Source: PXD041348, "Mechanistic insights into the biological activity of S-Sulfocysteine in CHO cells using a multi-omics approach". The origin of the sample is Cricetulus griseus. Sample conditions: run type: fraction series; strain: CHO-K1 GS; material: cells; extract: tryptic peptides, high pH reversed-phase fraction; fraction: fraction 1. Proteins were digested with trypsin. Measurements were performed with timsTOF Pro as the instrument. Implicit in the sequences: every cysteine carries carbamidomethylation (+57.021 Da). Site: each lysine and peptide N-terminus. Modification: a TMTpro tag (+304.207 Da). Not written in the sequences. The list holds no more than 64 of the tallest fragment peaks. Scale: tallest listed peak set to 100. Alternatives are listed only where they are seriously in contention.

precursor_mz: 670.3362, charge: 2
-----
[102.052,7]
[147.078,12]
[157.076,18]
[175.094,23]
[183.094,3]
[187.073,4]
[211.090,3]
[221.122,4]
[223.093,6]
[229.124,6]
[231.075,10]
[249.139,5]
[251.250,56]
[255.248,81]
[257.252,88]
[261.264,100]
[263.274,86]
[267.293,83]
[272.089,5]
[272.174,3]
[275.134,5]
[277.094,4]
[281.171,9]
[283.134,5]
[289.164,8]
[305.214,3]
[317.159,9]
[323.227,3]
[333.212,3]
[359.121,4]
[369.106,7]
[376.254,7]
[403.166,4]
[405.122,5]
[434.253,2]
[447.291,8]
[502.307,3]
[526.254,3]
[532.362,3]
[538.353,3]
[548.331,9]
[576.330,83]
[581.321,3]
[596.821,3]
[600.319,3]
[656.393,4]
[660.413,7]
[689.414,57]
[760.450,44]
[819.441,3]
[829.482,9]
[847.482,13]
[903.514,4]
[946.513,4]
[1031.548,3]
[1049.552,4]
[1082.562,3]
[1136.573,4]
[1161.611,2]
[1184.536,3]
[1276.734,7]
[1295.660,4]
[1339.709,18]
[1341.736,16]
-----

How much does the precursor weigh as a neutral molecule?
Result 1338.658 Da; calc: (m/z − 1.00728) × 2.

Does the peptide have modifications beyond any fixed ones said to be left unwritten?
The answer is no.

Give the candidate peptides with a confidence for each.
AAEIASSDSAN (prob. 0.99)

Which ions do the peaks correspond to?
b(1) +A at 376.254, b(2) +A at 447.291, b(3) +E at 576.330, b(4) +I at 689.414, b(5) +A at 760.450, b(6) +S at 847.482, b(9) +SDS at 1136.573, y(2)-NH3 at 187.073, a(3) at 548.331, cleaved tag at 305.214

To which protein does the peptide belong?
Phosphatidylinositol 4,5-bisphosphate 3-kinase catalytic subunit beta isoform (H671_4g12029, A0A061I7L5), residues 515 to 525; number of other genes with the same peptide: 2.

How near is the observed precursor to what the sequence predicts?
The calculated m/z equals 670.3367; accordingly, the error equals -0.7 ppm.

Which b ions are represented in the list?
b1, b2, b3, b4, b5, b6 and b9.